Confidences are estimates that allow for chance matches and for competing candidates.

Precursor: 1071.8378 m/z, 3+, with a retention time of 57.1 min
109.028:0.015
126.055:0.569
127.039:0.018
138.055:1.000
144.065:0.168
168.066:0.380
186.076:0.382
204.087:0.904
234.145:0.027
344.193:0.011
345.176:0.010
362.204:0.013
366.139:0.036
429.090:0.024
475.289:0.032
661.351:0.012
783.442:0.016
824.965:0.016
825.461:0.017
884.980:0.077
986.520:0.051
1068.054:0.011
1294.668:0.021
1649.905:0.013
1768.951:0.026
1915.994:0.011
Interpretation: LHRLNASIADLQSK, glycosylated (about 1648 Da of glycan, composition uncertain)
Confidence: probable
Next best: nothing close
Explained peaks: HexNAc fragment = 138.055, HexNAc fragment = 144.065, HexNAc-2H2O = 168.066, HexNAc-H2O = 186.076, HexNAc = 204.087, y2 = 234.145, y3-H2O = 344.193, y3-NH3 = 345.176, y3 = 362.204, HexHexNAc = 366.139, y4 = 475.289, y6 = 661.351, Y0++ = 783.442, Y1++ = 884.980, Y2++ = 986.520, Y1 = 1768.951

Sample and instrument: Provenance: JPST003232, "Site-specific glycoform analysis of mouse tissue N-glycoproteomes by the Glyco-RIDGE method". The sample analysed here came from Mus musculus. The study maps site-specific N-glycoforms across six mouse tissues (kidney, liver, pancreas, spleen, stomach, testis) to compare glycan heterogeneity between tissues. It uses an MS1-based glycopeptide detection method (Glyco-RIDGE). Glycopeptides were desialylated and some were fractionated on reversed-phase (ODS) before LC-MS. Conditions of this sample: material: pancreas. The digest was prepared with trypsin. Tandem mass spectra were obtained on LTQ Orbitrap Velos.